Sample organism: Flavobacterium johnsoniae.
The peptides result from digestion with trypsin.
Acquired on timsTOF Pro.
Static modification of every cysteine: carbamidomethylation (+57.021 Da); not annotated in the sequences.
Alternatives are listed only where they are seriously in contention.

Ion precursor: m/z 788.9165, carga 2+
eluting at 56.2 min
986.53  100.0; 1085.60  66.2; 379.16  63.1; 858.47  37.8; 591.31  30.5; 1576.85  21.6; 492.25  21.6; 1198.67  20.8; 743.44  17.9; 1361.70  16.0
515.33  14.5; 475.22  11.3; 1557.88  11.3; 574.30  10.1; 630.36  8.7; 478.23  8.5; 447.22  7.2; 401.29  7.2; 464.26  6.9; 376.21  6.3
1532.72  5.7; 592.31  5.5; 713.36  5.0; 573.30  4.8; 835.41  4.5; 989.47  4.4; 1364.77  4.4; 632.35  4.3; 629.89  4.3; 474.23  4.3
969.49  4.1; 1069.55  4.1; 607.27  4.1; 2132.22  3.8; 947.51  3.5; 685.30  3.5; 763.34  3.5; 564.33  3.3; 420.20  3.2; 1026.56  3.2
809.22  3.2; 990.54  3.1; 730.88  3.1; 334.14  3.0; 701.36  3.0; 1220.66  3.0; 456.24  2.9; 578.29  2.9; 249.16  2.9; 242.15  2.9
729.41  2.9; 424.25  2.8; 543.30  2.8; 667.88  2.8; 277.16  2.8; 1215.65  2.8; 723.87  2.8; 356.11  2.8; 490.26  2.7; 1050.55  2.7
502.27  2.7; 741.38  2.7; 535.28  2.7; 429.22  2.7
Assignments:
401.29 y3 +LLR
515.33 y4 +N
630.36 y5 +D
743.44 y6 +I
858.47 y7 +D
986.53 y8 +Q
1085.60 y9 +V
543.30 y9++
1198.67 y10 +I
379.16 b3 +TNY
492.25 b4 +I
591.31 b5 +V
969.49 y8-NH3
474.23 b4-H2O
475.22 b4-NH3
573.30 b5-H2O
701.36 b6-H2O
464.26 a4
249.16 int YI-CO
277.16 int YI
456.24 int IVQD
Rank 1: TNYIVQDIDNLLR
Chance of being right: 0.99
Precursor error: -4.6 ppm
Matched intensity: 68%
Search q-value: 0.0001
Protein: SusC-like TonB-dependent receptor (Fjoh_2043, A5FI95)
Observed mass: 1575.818 Da
Order not shown by the fragments: T1-Y3, L11-R13